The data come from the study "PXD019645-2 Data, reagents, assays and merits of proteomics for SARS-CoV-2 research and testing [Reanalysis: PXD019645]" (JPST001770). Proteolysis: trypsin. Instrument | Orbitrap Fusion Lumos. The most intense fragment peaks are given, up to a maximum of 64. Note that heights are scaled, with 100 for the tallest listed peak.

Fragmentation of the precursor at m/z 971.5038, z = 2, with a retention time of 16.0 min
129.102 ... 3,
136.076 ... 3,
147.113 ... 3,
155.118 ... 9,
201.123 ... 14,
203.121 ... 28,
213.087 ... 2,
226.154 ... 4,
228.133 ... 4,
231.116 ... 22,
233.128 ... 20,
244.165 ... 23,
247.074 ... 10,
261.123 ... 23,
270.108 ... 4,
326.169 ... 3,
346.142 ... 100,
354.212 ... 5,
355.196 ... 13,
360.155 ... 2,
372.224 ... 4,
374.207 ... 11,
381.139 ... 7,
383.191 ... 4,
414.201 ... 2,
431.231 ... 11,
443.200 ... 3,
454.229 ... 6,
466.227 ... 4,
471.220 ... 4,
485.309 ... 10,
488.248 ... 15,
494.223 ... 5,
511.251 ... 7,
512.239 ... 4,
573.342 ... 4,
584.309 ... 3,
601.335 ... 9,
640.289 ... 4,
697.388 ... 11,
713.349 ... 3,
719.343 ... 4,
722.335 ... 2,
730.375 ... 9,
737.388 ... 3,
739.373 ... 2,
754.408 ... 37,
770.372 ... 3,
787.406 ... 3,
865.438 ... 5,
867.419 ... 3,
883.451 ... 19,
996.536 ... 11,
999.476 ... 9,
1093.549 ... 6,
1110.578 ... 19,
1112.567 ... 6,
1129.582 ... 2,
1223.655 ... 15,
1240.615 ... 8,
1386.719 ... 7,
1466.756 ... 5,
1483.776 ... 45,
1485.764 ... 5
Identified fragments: y1-18 at 129.102 | imm(Y) at 136.076 | y1 at 147.113 | a2 at 203.121 | int. PD at 213.087 | y2-18 at 226.154 | int. LN at 228.133 | b2 at 231.116 | int. PY-28 at 233.128 | y2 at 244.165 | int. MD at 247.074 | int. PY at 261.123 | int. GPD at 270.108 | int. DIP at 326.169 | b3 at 346.142 | y3-18 at 354.212 | y3-17 at 355.196 | y3 at 372.224 | int. IPY at 374.207 | int. GPDL at 383.191 | int. NLEG at 414.201 | int. PDLQ at 454.229 | y4 at 485.309 | int. PYLN at 488.248 | int. PYLNL at 601.335 | y6 at 697.388 | b6 at 719.343 | int. PYLNLE at 730.375 | y7-17 at 737.388 | y7 at 754.408 | y8-18 at 865.438 | y8 at 883.451 | y9 at 996.536 | y10-17 at 1093.549 | y10 at 1110.578 | y11 at 1223.655 | y12 at 1386.719 | y13-17 at 1466.756 | y13 at 1483.776
Best hit: VMDIPYLNLEGPDLQPK
Certainty: firm, 99%
Modified residues: none
Formula: C88H140N20O27S
Calculated monoisotopic mass: 1940.9918 Da
Mass error: +0.7 ppm
Bond coverage: 14 of 16
Residues whose order the peaks leave open: V1-M2, P12-D13